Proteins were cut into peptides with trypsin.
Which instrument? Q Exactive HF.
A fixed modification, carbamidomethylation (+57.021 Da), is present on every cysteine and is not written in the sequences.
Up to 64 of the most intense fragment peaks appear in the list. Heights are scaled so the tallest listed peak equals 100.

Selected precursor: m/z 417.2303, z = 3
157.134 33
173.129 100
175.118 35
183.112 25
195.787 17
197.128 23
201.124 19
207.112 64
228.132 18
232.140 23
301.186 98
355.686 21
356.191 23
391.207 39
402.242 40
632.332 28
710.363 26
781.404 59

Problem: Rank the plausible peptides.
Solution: LNQIAGNHGIGR
Conf.: 0.99

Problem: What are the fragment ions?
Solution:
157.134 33 ?
173.129 100 ?
175.118 35 y1
183.112 25 ?
195.787 17 ?
197.128 23 ?
201.124 19 ?
207.112 64 ?
228.132 18 b2
232.140 23 y2
301.186 98 ?
355.686 21 y7 2+
356.191 23 b3
391.207 39 y8 2+
402.242 40 y4
632.332 28 ?
710.363 26 y7
781.404 59 y8

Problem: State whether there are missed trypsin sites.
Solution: No site was missed.